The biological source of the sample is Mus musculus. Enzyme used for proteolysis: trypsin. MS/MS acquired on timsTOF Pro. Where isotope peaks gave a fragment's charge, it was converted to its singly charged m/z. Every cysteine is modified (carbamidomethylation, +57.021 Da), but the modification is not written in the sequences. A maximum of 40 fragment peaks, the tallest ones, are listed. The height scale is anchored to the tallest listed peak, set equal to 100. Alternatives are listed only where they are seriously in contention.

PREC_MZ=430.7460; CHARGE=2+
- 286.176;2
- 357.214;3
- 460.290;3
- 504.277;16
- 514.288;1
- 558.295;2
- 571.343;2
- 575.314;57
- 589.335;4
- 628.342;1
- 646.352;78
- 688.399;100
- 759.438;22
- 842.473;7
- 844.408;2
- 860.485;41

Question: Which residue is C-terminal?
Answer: R (arginine).

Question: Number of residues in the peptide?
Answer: 7 residues long.

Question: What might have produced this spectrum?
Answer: TALAK[+86.0368]DR, 90%

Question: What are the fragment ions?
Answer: 504.277 [y_3]; 575.314 [y_4]; 688.399 [y_5]; 759.438 [y_6]; 286.176 [b_3]; 357.214 [b_4]; 571.343 [b_5]; 860.485 [precursor]; 514.288 [LAK[+86.0368]D internal]